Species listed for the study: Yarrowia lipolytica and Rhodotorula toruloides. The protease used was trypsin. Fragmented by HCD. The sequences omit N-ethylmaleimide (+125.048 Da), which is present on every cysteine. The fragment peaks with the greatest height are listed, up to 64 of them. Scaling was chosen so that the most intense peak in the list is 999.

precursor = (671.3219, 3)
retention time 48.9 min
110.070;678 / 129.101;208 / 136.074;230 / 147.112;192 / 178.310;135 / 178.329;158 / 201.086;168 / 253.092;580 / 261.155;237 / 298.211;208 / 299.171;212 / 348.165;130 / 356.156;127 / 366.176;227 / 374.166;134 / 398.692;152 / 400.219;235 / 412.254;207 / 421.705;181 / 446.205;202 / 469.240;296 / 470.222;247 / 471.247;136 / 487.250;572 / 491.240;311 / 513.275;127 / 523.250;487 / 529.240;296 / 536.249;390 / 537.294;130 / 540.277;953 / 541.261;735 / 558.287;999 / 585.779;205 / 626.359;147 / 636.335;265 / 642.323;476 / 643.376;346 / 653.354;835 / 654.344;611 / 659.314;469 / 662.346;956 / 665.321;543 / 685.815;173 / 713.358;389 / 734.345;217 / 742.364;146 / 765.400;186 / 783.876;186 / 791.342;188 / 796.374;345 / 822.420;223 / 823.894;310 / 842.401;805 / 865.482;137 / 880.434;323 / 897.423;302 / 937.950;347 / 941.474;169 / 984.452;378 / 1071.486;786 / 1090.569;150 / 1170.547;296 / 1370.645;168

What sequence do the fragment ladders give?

Taking the precursor at m/z 671.3219 with its charge of 3+, we get a neutral mass of 2010.944 Da.

y ladder, starting at 19.018 for water plus a proton, read from the C-terminus:
y1 147.112: +128.094 = K
y3 446.205: +299.093 = possibly A + C(+125.05)
y5 659.314: +213.109 = possibly G + R, or N + V
y6 796.374: +137.060 = H
y7 897.423: +101.049 = T
y8 984.452: +87.029 = S
y9 1071.486: +87.034 = S
y10 1170.547: +99.061 = V
y12 1370.645: +200.098 = possibly A + E, or L/I + S, or T + V
Step from the final y ion to the whole peptide (MH+): 641.31 = a stretch that the mass alone does not identify

b ladder (N-terminus first), start = proton (1.007):
b2 253.092: +252.085 = possibly D + H
b3 366.176: +113.084 = L/I
b4 529.240: +163.064 = Y
b5 642.323: +113.083 = L/I
b6 713.358: +71.035 = A
b7 842.401: +129.043 = E
b8 941.474: +99.073 = V

From these steps alone: <gap 252.085>LYLAEVSSTH<gap 213.109><gap 299.093>K. Any L could be I.

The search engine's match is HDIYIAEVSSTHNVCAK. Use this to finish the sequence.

Gap 252.085 -> HD (252.086)
Gap 213.109 -> NV (213.111)
Gap 299.093 -> C[Nethylmaleimide]A (299.094)
Total: 2010.947 Da calculated, 2010.944 Da from the precursor.

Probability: 0.99
Labelled peaks: 842.401 b7; 1071.486 y9; 110.070 imm(H); 253.092 b2; 665.321 p-H2O+++; 642.323 b5; 659.314 y5; 536.249 y9++; 713.358 b6; 984.452 y8; 937.950 y16++; 796.374 y6; 880.434 y15++; 823.894 y14++; 897.423 y7; 529.240 b4; 1170.547 y10; 136.074 imm(Y); 366.176 b3; 734.345 b13++; 129.101 y1-H2O; 585.779 y10++; 446.205 y3; 147.112 y1; 783.876 b14++; 421.705 b7++; 685.815 y12++; 941.474 b8; 1370.645 y12; 201.086 int AE; 398.692 y6++; 742.364 y13++; 348.165 b3-H2O